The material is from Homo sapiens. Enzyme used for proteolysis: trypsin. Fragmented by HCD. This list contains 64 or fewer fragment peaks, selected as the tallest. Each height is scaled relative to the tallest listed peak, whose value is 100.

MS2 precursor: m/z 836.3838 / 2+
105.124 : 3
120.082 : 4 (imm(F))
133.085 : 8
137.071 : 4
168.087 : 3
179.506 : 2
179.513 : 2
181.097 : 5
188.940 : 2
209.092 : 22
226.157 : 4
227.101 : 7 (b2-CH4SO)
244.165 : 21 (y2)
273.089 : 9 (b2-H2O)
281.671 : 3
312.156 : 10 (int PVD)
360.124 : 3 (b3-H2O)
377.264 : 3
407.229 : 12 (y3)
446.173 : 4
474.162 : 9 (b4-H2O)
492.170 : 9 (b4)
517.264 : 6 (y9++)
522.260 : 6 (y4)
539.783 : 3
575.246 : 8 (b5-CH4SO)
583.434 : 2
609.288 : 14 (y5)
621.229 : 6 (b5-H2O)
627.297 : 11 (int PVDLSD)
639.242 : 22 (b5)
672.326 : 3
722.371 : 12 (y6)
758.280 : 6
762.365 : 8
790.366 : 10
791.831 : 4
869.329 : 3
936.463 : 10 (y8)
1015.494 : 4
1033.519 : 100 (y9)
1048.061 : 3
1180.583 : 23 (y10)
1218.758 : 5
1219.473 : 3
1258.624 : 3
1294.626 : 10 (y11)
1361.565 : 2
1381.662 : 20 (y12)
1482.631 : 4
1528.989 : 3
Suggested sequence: [Acetyl]-M[Oxidation]TSNFPVDLSDYPK
Confidence: near certain, 99%
Alternative assignments: none
Modifications: acetylation on the N-terminus and oxidation on M1; Formula: C74H110N16O26S; Bonds covered: 10 of 13; From protein: Apolipoprotein B-100 (APOB, P04114); Species: Homo sapiens; Stretches of unproven order: M1-T2, V7-D8, P13-K14